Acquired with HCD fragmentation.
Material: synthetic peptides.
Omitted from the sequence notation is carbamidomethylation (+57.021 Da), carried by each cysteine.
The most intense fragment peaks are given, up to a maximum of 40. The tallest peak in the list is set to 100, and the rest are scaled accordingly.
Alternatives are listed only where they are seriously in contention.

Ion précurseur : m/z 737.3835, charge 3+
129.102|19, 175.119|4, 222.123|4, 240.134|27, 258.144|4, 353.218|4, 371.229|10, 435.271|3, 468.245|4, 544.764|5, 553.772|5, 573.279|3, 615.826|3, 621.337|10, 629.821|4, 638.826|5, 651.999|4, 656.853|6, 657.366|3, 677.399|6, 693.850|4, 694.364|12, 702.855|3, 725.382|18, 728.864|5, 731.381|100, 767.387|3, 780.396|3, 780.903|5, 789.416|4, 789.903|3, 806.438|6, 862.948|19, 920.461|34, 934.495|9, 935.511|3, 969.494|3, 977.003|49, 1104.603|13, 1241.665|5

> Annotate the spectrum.
731.381  precursor-H2O^3
977.003  y16^2
920.461  y15^2
240.134  b2-H2O
862.948  y14^2
725.382  y12^2
1104.603  y9
694.364  y17^3
371.229  b3
621.337  y10^2
934.495  y7
806.438  y6
677.399  y5
656.853  y11^2
1241.665  y10
544.764  b9-H2O^2
553.772  b9^2
638.826  b11^2
780.903  y13-NH3^2
629.821  b11-H2O^2
468.245  b4-H2O
353.218  b3-H2O
258.144  b2
789.416  y13^2
175.119  y1
693.850  b12-H2O^2
435.271  y3
702.855  b12^2
573.279  b10-H2O^2

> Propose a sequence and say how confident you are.
EKIDFQHAHGLQELEFIR [99%]